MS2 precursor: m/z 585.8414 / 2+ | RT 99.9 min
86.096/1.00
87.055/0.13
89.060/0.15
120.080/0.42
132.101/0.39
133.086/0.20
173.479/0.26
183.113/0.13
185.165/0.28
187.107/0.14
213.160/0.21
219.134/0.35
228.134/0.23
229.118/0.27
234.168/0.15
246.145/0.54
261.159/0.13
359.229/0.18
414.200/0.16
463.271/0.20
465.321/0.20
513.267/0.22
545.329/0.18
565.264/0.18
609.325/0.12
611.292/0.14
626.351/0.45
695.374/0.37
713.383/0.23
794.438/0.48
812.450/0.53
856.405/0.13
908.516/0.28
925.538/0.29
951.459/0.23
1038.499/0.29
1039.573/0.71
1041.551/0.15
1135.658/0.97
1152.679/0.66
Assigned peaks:
y1 +L 132.101
y2 +N 246.145
y3 +L 359.229
y5 +SV 545.329
b2 +IV 213.160
b5 +DAN 513.267
b6 +L 626.351
b7 +S 713.383
b8 +V 812.450
b9 +L 925.538
b10 +N 1039.573
y2-H2O 228.134
y2-NH3 229.118
b6-NH3 609.325
b7-H2O 695.374
b8-H2O 794.438
b9-NH3 908.516
a2 185.165
internal SV 187.107
internal DANL 414.200
imm L/I 86.096
imm N 87.055
Peptide call: IVDANLSVLNL
Posterior probability: 0.99
PTMs: none | Monoisotopic mass: 1169.6656 Da | Precursor error: +2.3 ppm | Matched intensity: 60% | Protein: Small ribosomal subunit protein eS6 (RPS6, P62753) | Location: 101-111 | Taxon: Homo sapiens

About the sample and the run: Species of origin: Homo sapiens. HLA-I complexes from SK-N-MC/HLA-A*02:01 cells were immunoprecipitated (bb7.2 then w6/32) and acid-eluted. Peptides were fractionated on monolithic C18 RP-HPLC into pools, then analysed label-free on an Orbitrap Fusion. Experimental condition: run type: fraction series; strain: SK-N-MC expressing HLA-A*02:01; material: cells; health: Ewing sarcoma; treatment: untreated; extract: HLA class I peptides (bb7.2 immunoprecipitation); fraction: 3. No enzymatic digestion preceded the measurement of these peptides. The mass spectrometer used for acquisition was Orbitrap Fusion.